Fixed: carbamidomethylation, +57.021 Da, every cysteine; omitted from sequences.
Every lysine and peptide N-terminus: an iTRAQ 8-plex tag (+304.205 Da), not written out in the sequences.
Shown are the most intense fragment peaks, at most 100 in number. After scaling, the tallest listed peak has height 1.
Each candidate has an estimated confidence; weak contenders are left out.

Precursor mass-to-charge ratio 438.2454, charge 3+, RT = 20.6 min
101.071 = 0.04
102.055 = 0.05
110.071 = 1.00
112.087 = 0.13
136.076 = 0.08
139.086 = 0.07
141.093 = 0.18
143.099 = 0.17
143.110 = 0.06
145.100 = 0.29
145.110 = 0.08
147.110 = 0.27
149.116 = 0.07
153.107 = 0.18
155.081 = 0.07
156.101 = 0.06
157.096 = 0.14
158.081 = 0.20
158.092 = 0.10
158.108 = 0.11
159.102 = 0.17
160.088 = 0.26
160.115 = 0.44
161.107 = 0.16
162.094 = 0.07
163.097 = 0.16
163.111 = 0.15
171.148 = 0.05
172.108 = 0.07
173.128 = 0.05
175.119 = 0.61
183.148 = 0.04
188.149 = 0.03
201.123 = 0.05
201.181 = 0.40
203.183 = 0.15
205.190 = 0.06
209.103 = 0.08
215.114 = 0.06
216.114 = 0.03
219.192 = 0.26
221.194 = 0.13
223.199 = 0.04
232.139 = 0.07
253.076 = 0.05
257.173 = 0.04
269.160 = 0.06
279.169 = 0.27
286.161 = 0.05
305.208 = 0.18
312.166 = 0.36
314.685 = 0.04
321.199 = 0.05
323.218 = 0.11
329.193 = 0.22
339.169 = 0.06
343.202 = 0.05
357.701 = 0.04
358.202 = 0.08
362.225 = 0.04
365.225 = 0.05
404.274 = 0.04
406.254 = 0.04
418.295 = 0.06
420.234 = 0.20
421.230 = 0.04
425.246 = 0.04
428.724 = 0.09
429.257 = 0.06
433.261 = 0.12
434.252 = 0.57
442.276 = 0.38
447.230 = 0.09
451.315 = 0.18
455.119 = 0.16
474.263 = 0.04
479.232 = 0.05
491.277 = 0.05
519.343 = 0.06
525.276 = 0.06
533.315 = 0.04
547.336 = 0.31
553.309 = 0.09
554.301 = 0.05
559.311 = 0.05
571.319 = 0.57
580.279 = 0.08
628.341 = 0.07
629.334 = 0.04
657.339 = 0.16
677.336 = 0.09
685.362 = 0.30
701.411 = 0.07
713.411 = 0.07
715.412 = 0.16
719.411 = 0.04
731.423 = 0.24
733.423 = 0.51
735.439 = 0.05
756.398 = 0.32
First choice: VH(ox)AGGPGLER
Conf.: 60%
Alternative assignments: anything else (confidence 40%)
Precursor neutral mass: 1311.714 Da
Interpreted peaks: 175.119 -> y1+ | 474.263 -> y4+ | 571.319 -> y5+ | 286.161 -> y5++ | 628.341 -> y6+ | 685.362 -> y7+ | 756.398 -> y8+ | 404.274 -> b1+ | 279.169 -> b2++ | 314.685 -> b3++ | 343.202 -> b4++ | 420.234 -> b6++ | 158.092 -> y1-NH3+ | 553.309 -> y5-H2O+ | 554.301 -> y5-NH3+ | 102.055 -> Imm-E | 110.071 -> Imm-H | 112.087 -> Imm-R-NH3 | 305.208 -> tag ion

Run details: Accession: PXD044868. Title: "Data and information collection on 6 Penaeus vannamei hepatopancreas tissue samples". The analysed material came from Penaeus vannamei. Sample conditions: material: hepatopancreas; treatment: white spot syndrome virus infection; time: 12 h post infection. Enzyme: trypsin. Instrument used: Q Exactive HF.